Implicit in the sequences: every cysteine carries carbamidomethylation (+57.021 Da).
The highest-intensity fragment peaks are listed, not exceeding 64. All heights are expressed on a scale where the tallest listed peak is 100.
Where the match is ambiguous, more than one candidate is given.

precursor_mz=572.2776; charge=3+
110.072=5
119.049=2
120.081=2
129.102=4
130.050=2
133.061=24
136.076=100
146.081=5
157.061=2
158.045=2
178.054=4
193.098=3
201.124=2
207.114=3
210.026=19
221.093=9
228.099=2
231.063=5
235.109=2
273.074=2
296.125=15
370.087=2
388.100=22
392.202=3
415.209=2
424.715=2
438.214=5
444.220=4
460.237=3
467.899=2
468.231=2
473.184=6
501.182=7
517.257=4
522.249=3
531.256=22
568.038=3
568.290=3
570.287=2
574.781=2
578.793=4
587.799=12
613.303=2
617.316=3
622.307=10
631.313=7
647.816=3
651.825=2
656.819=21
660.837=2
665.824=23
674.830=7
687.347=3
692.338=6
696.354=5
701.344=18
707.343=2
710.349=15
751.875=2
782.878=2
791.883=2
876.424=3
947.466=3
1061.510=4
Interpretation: HTKTTSGYAGGLSSAYGG, probability 0.90
PTMs: none
Precursor error: +8.8 ppm
Share of listed intensity explained: 63%
Cleavages seen: 8 of 17
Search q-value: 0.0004
Protein match: Keratin, type II cytoskeletal 8 (KRT8, P05787)
Position in protein: 412-429
Neutral mass: 1713.811 Da
Peak identities: {"136.076": "imm(Y)", "133.061": "y2", "665.824": "b14-18^2+", "531.256": "b11^2+", "701.344": "b15-18^2+", "710.349": "b15^2+", "296.125": "y3", "587.799": "b12^2+", "622.307": "b13-18^2+", "221.093": "int(GY)", "631.313": "b13^2+", "674.830": "b14^2+", "110.072": "imm(H)", "1061.510": "b11", "578.793": "b12-18^2+", "522.249": "b11-18^2+", "947.466": "b9", "207.114": "int(YA-28)", "193.098": "int(GY-28)", "876.424": "b8", "201.124": "int(LS)", "235.109": "int(YA)", "791.883": "b16^2+", "782.878": "b16-18^2+"}

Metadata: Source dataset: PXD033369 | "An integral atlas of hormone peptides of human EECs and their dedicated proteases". The sample comes from Homo sapiens. No protease digestion was performed before the peptides were measured. The peptides were measured on Orbitrap Exploris 480.